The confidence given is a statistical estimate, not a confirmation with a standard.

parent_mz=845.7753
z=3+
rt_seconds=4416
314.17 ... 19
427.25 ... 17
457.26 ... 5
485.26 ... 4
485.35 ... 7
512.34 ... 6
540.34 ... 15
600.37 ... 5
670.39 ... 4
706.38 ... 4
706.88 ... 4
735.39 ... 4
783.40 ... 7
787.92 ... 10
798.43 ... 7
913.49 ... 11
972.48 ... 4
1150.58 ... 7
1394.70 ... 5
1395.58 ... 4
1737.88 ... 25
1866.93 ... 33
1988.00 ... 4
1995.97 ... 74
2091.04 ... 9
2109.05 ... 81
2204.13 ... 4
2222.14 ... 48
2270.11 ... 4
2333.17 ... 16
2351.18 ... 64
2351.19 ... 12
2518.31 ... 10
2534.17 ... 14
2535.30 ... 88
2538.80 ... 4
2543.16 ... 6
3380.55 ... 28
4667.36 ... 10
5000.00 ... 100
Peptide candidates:
- ALELLEEYYNRLDSPEDKPLK (99%)
Modified residues: none | Precursor mass error: +5.4 ppm | Backbone bonds with an ion: 12 of 20 | Neutral mass: 2534.304 Da
Ion assignments:
* 314.17 = b3
* 427.25 = b4
* 457.26 = y8++
* 485.26 = int. ELLE
* 485.35 = y4
* 512.34 = a5
* 540.34 = b5
* 600.37 = y5
* 706.38 = y12++
* 706.88 = y12++ isotope
* 787.92 = y13++
* 798.43 = b7
* 913.49 = y8
* 1394.70 = b11
* 1737.88 = y14
* 1866.93 = y15
* 1995.97 = y16
* 2091.04 = y17-H2O
* 2109.05 = y17
* 2204.13 = y18-H2O
* 2222.14 = y18
* 2333.17 = y19-H2O
* 2351.18 = y19
* 2535.30 = precursor

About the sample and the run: Sample species: Adineta vaga. Conditions of this sample: material: whole animal soluble protein extract. The digest was prepared with trypsin. Recorded on timsTOF Pro.